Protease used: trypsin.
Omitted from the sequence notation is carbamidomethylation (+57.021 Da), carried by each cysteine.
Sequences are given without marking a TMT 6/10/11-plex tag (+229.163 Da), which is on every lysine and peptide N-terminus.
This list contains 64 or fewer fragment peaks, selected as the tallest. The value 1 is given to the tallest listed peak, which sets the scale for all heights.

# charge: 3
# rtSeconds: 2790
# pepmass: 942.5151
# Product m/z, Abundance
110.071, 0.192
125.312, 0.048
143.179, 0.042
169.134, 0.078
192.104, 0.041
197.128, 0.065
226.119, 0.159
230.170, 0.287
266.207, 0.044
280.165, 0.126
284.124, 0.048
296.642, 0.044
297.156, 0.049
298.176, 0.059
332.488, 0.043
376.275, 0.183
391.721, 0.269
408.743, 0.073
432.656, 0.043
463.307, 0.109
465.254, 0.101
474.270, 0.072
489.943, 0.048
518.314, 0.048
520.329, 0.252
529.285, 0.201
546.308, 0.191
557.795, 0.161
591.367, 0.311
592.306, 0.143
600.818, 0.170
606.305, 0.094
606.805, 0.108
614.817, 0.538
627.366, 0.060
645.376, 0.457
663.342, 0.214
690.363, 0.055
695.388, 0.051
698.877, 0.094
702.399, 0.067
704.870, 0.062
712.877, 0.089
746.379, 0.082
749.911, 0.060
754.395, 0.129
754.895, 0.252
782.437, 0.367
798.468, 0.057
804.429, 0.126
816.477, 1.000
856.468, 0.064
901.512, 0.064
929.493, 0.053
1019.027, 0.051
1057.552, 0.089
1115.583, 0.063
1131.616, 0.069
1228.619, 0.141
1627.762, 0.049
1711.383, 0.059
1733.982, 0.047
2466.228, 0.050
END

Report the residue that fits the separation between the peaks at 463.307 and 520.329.
Delta = 57.022; match: glycine (G) (residue mass 57.021).

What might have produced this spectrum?
SQTVHFQGNPVTVANSIPQAGSK
P(correct): 99%

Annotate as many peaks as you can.
376.275 -> y1, 463.307 -> y2, 520.329 -> y3, 591.367 -> y4, 816.477 -> y6, 408.743 -> y6++, 546.308 -> b3, 645.376 -> b4, 782.437 -> b5, 391.721 -> b5++, 465.254 -> b6++, 1057.552 -> b7, 529.285 -> b7++, 557.795 -> b8++, 1228.619 -> b9, 614.817 -> b9++, 663.342 -> b10++, 712.877 -> b11++, 702.399 -> y5-NH3, 798.468 -> y6-H2O, 1131.616 -> y20-H2O++, 627.366 -> b4-H2O, 606.305 -> b9-NH3++, 754.395 -> b12-H2O++, 804.429 -> b13-NH3++, 518.314 -> a3, 169.134 -> internal PV-CO, 197.128 -> internal PV, 226.119 -> internal PQ, 280.165 -> internal PVT-H2O, 297.156 -> internal PQA, 298.176 -> internal PVT, 110.071 -> immonium H, 230.170 -> tag ion, 606.805 -> b9-NH3++ 13C

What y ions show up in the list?
y1, y2, y3, y4 and y6.

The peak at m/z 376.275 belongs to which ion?
At m/z 376.275 the ion is y1, which denotes the last residue (K), charge 1+.

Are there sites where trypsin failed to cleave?
Missed sites: 0.

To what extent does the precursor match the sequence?
The calculated m/z comes out at 942.5152, for an error of -0.1 ppm.